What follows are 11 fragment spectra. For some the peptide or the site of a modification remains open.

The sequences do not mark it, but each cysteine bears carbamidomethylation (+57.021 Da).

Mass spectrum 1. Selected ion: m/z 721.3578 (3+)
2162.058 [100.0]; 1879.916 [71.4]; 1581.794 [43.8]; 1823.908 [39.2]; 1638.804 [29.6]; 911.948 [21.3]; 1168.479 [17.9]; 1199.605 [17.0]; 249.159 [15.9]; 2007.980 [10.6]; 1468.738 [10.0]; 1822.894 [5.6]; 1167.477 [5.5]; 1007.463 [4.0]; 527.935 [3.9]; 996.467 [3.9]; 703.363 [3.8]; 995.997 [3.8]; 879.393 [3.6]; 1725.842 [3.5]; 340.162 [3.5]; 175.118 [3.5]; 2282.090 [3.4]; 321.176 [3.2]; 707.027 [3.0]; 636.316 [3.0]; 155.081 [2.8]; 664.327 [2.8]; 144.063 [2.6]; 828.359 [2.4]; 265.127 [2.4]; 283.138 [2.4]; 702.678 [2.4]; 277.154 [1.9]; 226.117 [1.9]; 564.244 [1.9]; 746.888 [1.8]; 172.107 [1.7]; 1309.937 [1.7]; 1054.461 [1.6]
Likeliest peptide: GPQGPSGP[Oxidation]P[Oxidation]GVP[Oxidation]GSP[Oxidation]GSSRPGLR (10%) or GPQGPSGP[Oxidation]P[Oxidation]GVP[Oxidation]GSPGSSRP[Oxidation]GLR (10%) or GPQGPSGP[Oxidation]P[Oxidation]GVPGSP[Oxidation]GSSRP[Oxidation]GLR (10%) or none of these (70%)
Localization is not certain.
Marked peaks (best match):
| m/z | ion |
|---|---|
| 175.118 | y1 |
| 1199.605 | y12 |
| 1468.738 | y15 |
| 1581.794 | y16 |
| 1638.804 | y17 |
| 1725.842 | y18 |
| 1822.894 | y19 |
| 911.948 | y19^2 |
| 1879.916 | y20 |
| 2007.980 | y21 |
| 155.081 | b2 |
| 283.138 | b3 |
| 340.162 | b4 |
| 265.127 | b3-H2O |
| 564.244 | b7-NH3 |
| 2162.058 | precursor |
| 226.117 | internal PQ |

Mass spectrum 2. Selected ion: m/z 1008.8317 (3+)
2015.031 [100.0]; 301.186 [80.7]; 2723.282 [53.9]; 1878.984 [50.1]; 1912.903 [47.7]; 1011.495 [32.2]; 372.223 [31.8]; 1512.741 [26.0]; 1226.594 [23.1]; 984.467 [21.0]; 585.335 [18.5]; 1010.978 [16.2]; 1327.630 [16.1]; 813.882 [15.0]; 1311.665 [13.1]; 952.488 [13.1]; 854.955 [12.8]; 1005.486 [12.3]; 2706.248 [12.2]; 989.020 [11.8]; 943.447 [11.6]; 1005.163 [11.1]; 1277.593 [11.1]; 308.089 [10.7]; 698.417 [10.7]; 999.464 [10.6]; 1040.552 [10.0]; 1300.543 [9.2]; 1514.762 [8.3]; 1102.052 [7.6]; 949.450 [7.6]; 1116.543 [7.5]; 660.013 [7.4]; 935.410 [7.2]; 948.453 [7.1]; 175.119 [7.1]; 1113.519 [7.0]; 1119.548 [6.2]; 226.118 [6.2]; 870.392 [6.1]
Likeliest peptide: KNHKEEMSQ[Deamidated]LTGQNSGDVNVEINVAPGK (55%) or KN[Deamidated]HKEEMSQLTGQNSGDVNVEINVAPGK (30%) or none of these (15%)
Localization is not certain.
Source protein: Keratin, type I cytoskeletal 9 (KRT9, P35527); Protein's organism: Homo sapiens
Marked peaks (best match):
| m/z | ion |
|---|---|
| 301.186 | y3 |
| 372.223 | y4 |
| 585.335 | y6 |
| 698.417 | y7 |
| 1311.665 | y13 |
| 984.467 | b8 |
| 1113.519 | b9 |
| 1226.594 | b10 |
| 1327.630 | b11 |
| 813.882 | b14^2 |
| 1277.593 | b23^2 |
| 226.118 | b2-NH3 |
| 2706.248 | b25-H2O |
| 1512.741 | precursor^2 |

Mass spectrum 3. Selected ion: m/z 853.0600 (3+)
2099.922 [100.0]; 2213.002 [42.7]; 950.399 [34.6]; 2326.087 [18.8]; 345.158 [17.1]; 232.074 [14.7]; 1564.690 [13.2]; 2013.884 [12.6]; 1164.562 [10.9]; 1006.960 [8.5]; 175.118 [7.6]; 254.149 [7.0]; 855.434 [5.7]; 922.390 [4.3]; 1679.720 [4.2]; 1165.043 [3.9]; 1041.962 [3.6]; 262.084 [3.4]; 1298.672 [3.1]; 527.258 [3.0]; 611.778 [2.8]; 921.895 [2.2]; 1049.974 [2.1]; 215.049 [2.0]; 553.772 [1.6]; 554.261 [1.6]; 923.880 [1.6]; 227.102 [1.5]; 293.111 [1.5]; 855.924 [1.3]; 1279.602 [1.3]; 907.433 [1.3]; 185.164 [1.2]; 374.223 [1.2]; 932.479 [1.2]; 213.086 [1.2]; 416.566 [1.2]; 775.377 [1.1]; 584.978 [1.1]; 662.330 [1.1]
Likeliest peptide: ACLISLGYDVENDRQGEAEFN[Deamidated]R (75%) or ACLISLGYDVENDRQ[Deamidated]GEAEFNR (15%)
Localization is not certain.
Source protein: Alpha-actinin-4 (ACTN4, O43707); Protein's organism: Homo sapiens
Marked peaks (best match):
| m/z | ion |
|---|---|
| 175.118 | y1 |
| 554.261 | y9^2 |
| 611.778 | y10^2 |
| 1564.690 | y13 |
| 1679.720 | y14 |
| 921.895 | y15^2 |
| 950.399 | y16^2 |
| 2099.922 | y18 |
| 2213.002 | y19 |
| 2326.087 | y20 |
| 232.074 | b2 |
| 345.158 | b3 |
| 527.258 | b5-H2O |
| 922.390 | y15^2 iso1 |

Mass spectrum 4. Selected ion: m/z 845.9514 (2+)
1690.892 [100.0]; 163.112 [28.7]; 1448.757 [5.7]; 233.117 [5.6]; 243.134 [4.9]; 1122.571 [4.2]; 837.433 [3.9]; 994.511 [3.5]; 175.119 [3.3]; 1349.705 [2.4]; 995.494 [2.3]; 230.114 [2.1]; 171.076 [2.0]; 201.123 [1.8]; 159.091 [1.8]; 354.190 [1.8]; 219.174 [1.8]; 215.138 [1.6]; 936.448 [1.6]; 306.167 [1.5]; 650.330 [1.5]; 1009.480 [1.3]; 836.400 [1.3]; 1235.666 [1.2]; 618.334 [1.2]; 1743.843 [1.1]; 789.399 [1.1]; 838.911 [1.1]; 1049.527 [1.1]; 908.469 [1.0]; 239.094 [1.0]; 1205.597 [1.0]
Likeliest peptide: LEVNLQAMK[Methyl]AQFER (80%) or none of these (20%)
Marked peaks:
| m/z | ion |
|---|---|
| 175.119 | y1 |
| 650.330 | y5 |
| 994.511 | y8 |
| 1122.571 | y9 |
| 1235.666 | y10 |
| 618.334 | y10^2 |
| 1349.705 | y11 |
| 1448.757 | y12 |
| 789.399 | y13^2 |
| 243.134 | b2 |
| 215.138 | a2 |
| 837.433 | precursor-NH3^2 |
| 1690.892 | precursor |

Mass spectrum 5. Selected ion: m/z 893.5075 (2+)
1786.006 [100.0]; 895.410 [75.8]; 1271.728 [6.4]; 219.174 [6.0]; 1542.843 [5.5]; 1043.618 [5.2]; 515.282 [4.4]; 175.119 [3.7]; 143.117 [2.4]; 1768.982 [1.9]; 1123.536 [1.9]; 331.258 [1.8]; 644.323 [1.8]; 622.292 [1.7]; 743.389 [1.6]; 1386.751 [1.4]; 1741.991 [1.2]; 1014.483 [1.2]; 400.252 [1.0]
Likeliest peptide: TK[Methyl]GVDEVTIVNILTNR (40%) or none of these (60%)
Marked peaks:
| m/z | ion |
|---|---|
| 175.119 | y1 |
| 1043.618 | y9 |
| 1271.728 | y11 |
| 1386.751 | y12 |
| 1542.843 | y14 |
| 400.252 | b4 |
| 515.282 | b5 |
| 644.323 | b6 |
| 743.389 | b7 |
| 1786.006 | precursor |

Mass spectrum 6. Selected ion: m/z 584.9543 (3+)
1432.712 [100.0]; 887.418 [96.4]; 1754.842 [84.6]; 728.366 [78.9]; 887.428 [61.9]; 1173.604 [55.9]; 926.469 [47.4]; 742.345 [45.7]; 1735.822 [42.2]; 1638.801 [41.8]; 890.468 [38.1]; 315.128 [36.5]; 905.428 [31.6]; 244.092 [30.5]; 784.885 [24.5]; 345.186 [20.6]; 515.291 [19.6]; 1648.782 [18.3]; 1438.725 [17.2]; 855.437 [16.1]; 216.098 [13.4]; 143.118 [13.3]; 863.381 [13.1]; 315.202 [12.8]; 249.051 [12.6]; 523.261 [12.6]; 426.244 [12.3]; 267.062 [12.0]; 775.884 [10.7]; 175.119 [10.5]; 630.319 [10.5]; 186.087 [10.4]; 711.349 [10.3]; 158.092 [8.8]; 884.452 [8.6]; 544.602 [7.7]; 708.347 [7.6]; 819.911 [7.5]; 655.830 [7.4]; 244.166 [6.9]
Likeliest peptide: NAEQYK[Methyl]DQADK[Methyl]ASTR (25%) or NAEQYKD[Methyl]QADK[Methyl]ASTR (5%) or NAEQYK[Methyl]DQAD[Methyl]KASTR (5%) or none of these (65%)
Localization is not certain.
Marked peaks (best match):
| m/z | ion |
|---|---|
| 175.119 | y1 |
| 890.468 | y8 |
| 655.830 | y11^2 |
| 1438.725 | y12 |
| 523.261 | y13^3 |
| 1638.801 | y14 |
| 819.911 | y14^2 |
| 186.087 | b2 |
| 315.128 | b3 |
| 863.381 | b7 |
| 345.186 | y3-H2O |
| 711.349 | y12-NH3^2 |
| 775.884 | y13-NH3^2 |
| 158.092 | a2 |

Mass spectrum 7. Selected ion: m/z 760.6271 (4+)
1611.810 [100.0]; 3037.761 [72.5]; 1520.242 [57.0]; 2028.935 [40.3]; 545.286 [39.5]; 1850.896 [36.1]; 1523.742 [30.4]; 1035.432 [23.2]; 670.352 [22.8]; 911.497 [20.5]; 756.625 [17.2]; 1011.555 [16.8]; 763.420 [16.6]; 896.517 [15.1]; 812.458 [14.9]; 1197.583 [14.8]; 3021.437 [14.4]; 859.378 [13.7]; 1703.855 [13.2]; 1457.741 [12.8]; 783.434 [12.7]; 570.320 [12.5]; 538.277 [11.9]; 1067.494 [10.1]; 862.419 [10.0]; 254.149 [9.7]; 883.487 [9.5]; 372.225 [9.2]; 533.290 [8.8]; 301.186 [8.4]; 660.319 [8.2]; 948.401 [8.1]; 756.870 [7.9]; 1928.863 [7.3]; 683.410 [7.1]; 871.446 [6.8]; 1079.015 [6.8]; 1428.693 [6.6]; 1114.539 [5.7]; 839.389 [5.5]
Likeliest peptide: EK[Methyl]VAQLEAQCQEPCKDTVQIHDITGK (30%) or E[Methyl]KVAQLEAQCQEPCKDTVQIHDITGK (10%) or none of these (60%)
Localization is not certain.
Marked peaks (best match):
| m/z | ion |
|---|---|
| 533.290 | y5 |
| 670.352 | y6 |
| 783.434 | y7 |
| 911.497 | y8 |
| 1611.810 | y14 |
| 2028.935 | y17 |
| 1079.015 | y18^2 |
| 1114.539 | y19^2 |
| 570.320 | b5 |
| 683.410 | b6 |
| 812.458 | b7 |
| 883.487 | b8 |
| 1011.555 | b9 |
| 1428.693 | b12 |
| 1928.863 | b16 |
| 862.419 | y15-NH3^2 |
| 1850.896 | y16-H2O |
| 254.149 | b2-H2O |
| 1520.242 | precursor^2 |

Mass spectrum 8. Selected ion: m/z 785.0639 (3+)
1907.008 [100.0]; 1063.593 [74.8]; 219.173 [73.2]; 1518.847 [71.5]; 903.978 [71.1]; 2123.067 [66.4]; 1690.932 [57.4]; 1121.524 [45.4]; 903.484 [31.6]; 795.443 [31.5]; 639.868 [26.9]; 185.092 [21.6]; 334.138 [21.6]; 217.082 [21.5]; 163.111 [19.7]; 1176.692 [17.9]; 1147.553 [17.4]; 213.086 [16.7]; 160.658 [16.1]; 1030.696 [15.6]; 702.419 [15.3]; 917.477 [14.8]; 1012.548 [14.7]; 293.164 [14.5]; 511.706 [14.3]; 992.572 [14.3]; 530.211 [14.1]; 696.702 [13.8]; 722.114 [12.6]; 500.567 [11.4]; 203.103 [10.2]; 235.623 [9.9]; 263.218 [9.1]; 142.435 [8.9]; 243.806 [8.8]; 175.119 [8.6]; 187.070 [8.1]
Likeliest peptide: no confident match

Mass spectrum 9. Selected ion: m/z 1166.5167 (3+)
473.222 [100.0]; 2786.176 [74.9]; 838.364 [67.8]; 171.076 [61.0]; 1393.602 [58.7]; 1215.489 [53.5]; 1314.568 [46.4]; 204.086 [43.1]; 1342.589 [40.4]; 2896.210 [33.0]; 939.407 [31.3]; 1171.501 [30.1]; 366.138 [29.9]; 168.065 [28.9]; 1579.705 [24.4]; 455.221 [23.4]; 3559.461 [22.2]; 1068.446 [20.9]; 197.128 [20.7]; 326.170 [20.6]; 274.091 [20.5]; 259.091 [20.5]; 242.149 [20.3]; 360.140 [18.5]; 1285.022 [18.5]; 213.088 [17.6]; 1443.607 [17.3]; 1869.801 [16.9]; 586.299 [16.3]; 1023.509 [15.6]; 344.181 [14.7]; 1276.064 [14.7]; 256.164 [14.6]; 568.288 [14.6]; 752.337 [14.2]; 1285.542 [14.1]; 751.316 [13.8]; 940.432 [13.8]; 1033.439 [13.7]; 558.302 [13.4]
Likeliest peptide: LTEELQTVENGYHDNPTLEVM[Oxidation]ETSSEMQEK (90%)
Precursor error: -6.1 ppm; Source protein: Podocalyxin (PODXL, O00592); Protein's organism: Homo sapiens
Marked peaks:
| m/z | ion |
|---|---|
| 751.316 | y6 |
| 838.364 | y7 |
| 939.407 | y8 |
| 1068.446 | y9 |
| 1215.489 | y10 |
| 1314.568 | y11 |
| 1443.607 | y12 |
| 344.181 | b3 |
| 473.222 | b4 |
| 586.299 | b5 |
| 197.128 | b2-H2O |
| 326.170 | b3-H2O |
| 455.221 | b4-H2O |
| 568.288 | b5-H2O |
| 360.140 | internal TEE |

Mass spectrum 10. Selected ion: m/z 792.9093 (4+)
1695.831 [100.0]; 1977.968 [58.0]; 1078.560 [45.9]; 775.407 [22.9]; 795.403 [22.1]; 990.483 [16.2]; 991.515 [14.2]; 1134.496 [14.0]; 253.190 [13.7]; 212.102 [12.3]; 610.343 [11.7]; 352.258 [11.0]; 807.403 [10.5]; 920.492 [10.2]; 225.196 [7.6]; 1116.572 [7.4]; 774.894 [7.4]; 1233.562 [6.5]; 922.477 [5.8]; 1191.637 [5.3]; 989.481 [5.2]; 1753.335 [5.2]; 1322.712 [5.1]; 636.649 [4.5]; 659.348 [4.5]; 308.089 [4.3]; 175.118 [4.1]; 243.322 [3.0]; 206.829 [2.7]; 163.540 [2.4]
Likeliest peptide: none found

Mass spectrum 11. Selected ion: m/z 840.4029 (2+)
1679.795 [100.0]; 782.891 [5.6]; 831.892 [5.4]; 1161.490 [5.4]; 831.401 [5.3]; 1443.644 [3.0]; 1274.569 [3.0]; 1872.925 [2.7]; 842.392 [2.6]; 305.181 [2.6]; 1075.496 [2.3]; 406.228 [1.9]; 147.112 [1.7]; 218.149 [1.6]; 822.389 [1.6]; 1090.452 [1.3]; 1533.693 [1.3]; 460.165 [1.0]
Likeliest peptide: DSQEEEK[Methyl]TEALTSAK (45%) or DSQEE[Methyl]EKTEALTSAK (15%) or DSQEEE[Methyl]KTEALTSAK (15%) or DSQEEEKTE[Methyl]ALTSAK (15%)
Localization is not certain.
Marked peaks (best match):
| m/z | ion |
|---|---|
| 147.112 | y1 |
| 218.149 | y2 |
| 305.181 | y3 |
| 406.228 | y4 |
| 782.891 | y14^2 |
| 460.165 | b4 |
| 1090.452 | b9 |
| 1161.490 | b10 |
| 1274.569 | b11 |
| 1533.693 | b14 |
| 831.401 | precursor-H2O^2 |
| 831.892 | precursor-NH3^2 |
| 1679.795 | precursor |

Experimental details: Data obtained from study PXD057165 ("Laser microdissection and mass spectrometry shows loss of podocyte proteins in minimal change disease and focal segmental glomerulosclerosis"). The sample derives from Homo sapiens. Proteolysis: trypsin. The instrument used was Q Exactive.